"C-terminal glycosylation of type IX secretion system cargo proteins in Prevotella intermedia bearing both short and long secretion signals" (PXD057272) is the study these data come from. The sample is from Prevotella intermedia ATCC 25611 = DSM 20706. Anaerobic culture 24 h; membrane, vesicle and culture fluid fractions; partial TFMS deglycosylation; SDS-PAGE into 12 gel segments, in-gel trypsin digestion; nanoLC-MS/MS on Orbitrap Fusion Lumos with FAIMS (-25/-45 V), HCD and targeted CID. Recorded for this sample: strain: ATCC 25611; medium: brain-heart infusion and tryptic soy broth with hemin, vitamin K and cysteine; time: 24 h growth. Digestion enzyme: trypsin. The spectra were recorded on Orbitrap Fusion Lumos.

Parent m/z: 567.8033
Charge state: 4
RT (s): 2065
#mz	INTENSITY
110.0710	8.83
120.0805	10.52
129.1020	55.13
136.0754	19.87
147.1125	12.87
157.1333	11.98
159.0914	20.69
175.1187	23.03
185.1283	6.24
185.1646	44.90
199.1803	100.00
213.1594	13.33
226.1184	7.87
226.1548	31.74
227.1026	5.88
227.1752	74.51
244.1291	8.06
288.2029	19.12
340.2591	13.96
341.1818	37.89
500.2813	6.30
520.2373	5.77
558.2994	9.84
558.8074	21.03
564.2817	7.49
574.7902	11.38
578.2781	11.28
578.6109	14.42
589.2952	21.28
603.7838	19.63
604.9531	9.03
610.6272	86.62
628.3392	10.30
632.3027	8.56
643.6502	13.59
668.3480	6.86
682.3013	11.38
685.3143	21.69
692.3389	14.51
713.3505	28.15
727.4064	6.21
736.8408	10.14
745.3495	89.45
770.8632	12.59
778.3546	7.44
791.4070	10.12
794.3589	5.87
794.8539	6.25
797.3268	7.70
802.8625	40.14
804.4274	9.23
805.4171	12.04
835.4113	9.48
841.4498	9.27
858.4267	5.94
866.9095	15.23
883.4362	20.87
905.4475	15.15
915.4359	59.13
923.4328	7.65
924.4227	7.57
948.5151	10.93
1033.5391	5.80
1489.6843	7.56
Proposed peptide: LLLVPKDPEDDKNVQM(+15.99)EIR
ID confidence: confident, 99%
Mods: oxidation on M16
Formula: C98H166N26O33S
Calculated monoisotopic mass: 2267.1831 Da
Matched intensity: 71%
Organism: Prevotella intermedia
Ion assignments:
- 175.1187: y1
- 185.1646: internal LV-CO
- 199.1803: a2
- 213.1594: internal LV
- 226.1548: internal PK
- 227.1026: internal PE
- 227.1752: b2
- 244.1291: internal KD
- 288.2029: y2
- 340.2591: b3
- 341.1818: internal PKD
- 500.2813: y4-CH4SO
- 564.2817: y4
- 574.7902: y9(2+)
- 578.2781: y14(3+)
- 578.6109: y14(3+) M+1
- 610.6272: y15(3+)
- 628.3392: y5-CH4SO
- 632.3027: y10(2+)
- 643.6502: y16(3+)
- 682.3013: internal PKDPED
- 692.3389: y5
- 713.3505: y12-CH4SO(2+)
- 727.4064: y6-CH4SO
- 736.8408: y12-NH3(2+)
- 745.3495: y12(2+)
- 770.8632: y13-CH4SO(2+)
- 791.4070: y6
- 802.8625: y13(2+)
- 841.4498: y7-CH4SO
- 866.9095: y14(2+)
- 883.4362: y15-CH4SO(2+)
- 905.4475: y7
- 915.4359: y15(2+)
- 1033.5391: y8
- 1489.6843: y12